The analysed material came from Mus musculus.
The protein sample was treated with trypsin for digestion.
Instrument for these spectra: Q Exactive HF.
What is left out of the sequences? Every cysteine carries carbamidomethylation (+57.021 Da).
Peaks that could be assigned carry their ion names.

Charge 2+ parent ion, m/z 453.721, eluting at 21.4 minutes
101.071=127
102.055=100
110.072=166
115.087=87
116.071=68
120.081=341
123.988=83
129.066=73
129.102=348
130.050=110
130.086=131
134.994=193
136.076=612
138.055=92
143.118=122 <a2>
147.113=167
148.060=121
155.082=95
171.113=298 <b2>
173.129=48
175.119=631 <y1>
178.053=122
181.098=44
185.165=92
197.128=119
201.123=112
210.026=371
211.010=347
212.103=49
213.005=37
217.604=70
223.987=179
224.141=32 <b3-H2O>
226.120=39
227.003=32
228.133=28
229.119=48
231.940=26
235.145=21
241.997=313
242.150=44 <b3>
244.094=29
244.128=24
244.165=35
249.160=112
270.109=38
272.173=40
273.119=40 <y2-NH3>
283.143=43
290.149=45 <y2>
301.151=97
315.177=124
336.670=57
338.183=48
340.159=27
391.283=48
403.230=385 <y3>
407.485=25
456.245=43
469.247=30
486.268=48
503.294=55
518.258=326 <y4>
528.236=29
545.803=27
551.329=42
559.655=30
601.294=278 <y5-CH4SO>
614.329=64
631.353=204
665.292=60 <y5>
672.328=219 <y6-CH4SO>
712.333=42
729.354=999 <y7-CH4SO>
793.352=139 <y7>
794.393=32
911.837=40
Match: LGAM[+15.9949]DLDR
Reliability: 0.99
Mods: oxidation on M4
Chemical formula: C36H63N11O14S
Bonds covered: 7 of 7
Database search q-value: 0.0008
Protein match: WD repeat-containing protein 43 (Wdr43, Q6ZQL4)
Location: 441-448
Taxon: Mus musculus
Neutral mass: 905.427 Da
Residues whose order the peaks leave open: none